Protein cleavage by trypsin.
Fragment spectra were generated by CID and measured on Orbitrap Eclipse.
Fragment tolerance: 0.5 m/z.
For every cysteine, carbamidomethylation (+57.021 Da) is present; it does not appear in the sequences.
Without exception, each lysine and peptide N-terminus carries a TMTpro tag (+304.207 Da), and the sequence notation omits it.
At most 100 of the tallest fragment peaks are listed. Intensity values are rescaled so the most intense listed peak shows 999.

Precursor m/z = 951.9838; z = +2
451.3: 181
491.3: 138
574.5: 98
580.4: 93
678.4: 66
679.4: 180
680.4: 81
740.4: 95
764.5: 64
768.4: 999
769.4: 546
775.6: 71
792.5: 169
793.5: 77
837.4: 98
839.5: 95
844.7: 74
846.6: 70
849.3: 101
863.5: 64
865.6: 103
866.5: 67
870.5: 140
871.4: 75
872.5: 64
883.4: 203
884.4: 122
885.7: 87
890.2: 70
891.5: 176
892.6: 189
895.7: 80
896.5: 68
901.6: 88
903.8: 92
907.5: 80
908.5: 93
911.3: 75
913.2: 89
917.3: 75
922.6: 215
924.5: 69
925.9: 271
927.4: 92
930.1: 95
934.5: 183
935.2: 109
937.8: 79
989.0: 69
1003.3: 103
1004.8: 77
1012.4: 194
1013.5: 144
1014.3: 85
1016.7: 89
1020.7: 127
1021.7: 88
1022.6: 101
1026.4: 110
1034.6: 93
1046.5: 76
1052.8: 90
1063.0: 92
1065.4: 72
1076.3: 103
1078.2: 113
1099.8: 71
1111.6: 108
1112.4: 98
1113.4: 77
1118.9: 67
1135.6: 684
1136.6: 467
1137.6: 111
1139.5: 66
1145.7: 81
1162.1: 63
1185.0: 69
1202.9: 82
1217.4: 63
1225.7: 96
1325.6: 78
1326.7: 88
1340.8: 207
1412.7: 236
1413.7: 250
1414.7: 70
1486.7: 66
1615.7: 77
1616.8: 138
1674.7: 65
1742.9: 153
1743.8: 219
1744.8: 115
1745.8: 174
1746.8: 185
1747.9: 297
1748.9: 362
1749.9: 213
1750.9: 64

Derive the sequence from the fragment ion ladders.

Precursor m/z = 951.9838, charge = 2+, neutral mass = 1901.953 Da.

y ions in order from the C-terminus, measured from water plus a proton (19.018):
y? 768.4: +749.4 = a stretch that the mass alone does not identify
y? 883.4: +115.0 = D
y? 1012.4: +129.0 = E
y? 1111.6: +99.2 = V
y? 1325.6: +214.0 = tentatively D + V, or L/I + T, order unknown
y? 1412.7: +87.1 = S
Last y -> MH+ (whole peptide): 490.3 = W with the terminal +304.21

b series read N-terminus first; origin at a proton (1.007):
b1 491.3: +490.3 = W with the terminal +304.21
b3 679.4: +188.1 = tentatively G + M, or S + T, order unknown
b4 792.5: +113.1 = L/I
b5 891.5: +99.0 = V
b6 1020.7: +129.2 = E
b7 1135.6: +114.9 = D
b? 1486.7: +351.1 = a stretch that the mass alone does not identify
b? 1615.7: +129.0 = E
End of the b ladder to MH+ - H2O: 269.2 = tentatively L/I + R, order unknown

Given the precursor mass, the b ion at 679.4 and the y ion at 1325.6 break bonds that are 101.0 apart: T

From these steps alone: WSTLVED(351.1 Da)E(269.2 Da). Mass does not tell L from I, so L stands for either.

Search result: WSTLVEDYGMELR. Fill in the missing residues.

351.1 Da is YGM, whose residues add up to 351.125.
269.2 Da is LR, whose residues add up to 269.185.
Its calculated mass is 1901.952 Da, and the precursor gives 1901.953.

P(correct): 99%
Fragment ions: b1 (491.3), b3 (679.4), b3 M+1 (680.4), a4 (764.5), y6 (768.4), y6 M+1 (769.4), b4 (792.5), b4 M+1 (793.5), a5 (863.5), y7 (883.4), y7 M+1 (884.4), b5 (891.5), y8 (1012.4), y8 M+1 (1013.5), b6 (1020.7), b6 M+1 (1021.7), y9 (1111.6), b7 (1135.6), b7 M+1 (1136.6), y11 (1325.6), y12 (1412.7), y12 M+1 (1413.7), b10 (1486.7), b11 (1615.7)